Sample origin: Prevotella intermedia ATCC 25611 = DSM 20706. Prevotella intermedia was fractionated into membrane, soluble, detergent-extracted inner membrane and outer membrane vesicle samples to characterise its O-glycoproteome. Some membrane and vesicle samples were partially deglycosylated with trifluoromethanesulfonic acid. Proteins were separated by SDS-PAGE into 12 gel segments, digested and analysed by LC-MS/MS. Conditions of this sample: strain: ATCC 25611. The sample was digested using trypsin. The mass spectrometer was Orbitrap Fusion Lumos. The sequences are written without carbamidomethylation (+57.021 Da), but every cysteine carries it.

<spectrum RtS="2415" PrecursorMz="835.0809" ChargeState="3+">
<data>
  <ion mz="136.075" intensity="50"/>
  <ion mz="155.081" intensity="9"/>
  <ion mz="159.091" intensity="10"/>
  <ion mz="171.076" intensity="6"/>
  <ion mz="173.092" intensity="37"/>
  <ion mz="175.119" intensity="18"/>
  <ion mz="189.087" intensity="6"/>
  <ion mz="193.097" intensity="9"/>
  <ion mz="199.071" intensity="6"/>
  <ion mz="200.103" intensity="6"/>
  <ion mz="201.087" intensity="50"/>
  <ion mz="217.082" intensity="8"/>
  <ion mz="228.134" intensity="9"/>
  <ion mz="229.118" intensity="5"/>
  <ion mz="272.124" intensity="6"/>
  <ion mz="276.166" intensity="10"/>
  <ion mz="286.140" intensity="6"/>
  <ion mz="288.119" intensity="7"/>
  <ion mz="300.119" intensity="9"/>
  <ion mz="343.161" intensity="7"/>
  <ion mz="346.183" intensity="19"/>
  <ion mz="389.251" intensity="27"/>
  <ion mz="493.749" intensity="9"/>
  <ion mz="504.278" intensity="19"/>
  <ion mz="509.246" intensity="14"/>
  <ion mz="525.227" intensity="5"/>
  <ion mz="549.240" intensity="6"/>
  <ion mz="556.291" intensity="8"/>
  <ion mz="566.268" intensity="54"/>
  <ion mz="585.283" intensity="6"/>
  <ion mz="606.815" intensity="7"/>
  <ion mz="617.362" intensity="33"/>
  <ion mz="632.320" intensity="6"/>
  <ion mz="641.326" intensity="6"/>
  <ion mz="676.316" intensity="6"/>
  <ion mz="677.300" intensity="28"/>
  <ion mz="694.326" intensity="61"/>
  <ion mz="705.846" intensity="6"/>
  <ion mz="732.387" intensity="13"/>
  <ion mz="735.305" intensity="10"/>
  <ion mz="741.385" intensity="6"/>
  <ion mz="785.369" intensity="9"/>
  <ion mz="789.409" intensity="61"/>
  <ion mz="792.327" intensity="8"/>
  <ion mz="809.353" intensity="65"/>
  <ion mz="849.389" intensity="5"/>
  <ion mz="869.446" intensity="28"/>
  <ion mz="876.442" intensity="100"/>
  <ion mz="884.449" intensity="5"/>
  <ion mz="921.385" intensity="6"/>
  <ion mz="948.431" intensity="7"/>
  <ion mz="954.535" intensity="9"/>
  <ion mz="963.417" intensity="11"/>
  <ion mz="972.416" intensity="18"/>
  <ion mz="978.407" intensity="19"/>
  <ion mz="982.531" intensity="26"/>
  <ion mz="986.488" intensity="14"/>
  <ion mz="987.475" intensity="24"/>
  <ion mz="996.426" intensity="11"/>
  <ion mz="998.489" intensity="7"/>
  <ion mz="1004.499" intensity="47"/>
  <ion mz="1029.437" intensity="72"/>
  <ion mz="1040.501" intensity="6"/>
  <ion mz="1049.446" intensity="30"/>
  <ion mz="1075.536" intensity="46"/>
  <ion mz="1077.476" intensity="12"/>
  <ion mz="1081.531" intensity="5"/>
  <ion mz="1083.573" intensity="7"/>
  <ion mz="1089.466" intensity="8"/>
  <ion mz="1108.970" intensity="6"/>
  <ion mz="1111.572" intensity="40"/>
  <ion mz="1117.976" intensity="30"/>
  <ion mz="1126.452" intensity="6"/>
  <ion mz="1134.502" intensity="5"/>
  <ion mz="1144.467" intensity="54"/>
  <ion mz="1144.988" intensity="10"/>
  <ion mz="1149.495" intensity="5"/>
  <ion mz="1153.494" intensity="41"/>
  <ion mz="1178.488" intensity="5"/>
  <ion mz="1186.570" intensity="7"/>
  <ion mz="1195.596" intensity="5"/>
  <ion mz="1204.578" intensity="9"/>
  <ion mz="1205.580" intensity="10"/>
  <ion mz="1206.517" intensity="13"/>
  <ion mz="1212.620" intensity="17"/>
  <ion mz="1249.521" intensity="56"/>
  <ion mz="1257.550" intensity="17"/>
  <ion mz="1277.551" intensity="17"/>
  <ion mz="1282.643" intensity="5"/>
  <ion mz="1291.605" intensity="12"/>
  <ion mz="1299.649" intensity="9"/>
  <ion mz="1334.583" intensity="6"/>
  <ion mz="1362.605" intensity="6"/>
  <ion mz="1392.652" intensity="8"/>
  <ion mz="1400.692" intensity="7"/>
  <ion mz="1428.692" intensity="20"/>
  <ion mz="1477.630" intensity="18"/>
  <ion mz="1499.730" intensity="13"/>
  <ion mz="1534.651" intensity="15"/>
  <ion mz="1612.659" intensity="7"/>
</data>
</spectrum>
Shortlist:
1) INDLREQLETSEAQSGDIDLTR: 0.99
Modified residues: none
Precursor mass error: +0.4 ppm
Matched intensity: 40%
Bond coverage: 18 of 21
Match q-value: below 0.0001
Species: Prevotella intermedia
Measured neutral mass: 2502.221 Da
Order not shown by the fragments: I1-N2, L4-E6
Ion assignments: y1 = 175.119 | b2 = 228.134 | y2 = 276.166 | int(GDI) = 286.140 | int(SEA) = 288.119 | b3 = 343.161 | y3 = 389.251 | y9-H2O++ = 493.749 | y4 = 504.278 | b9++ = 556.291 | b10++ = 606.815 | y5 = 617.362 | b11-H2O++ = 641.326 | b12-H2O++ = 705.846 | y6 = 732.387 | b6 = 741.385 | y7 = 789.409 | b7 = 869.446 | y8 = 876.442 | a8 = 954.535 | b8 = 982.531 | y9-H2O = 986.488 | y9-NH3 = 987.475 | y9 = 1004.499 | y10 = 1075.536 | a9 = 1083.573 | b9 = 1111.572 | y11-H2O = 1186.570 | y11 = 1204.578 | y11 isotope = 1205.580 | b10 = 1212.620 | y12 = 1291.605 | b11 = 1299.649 | y13 = 1392.652 | a12 = 1400.692 | b12 = 1428.692 | b13 = 1499.730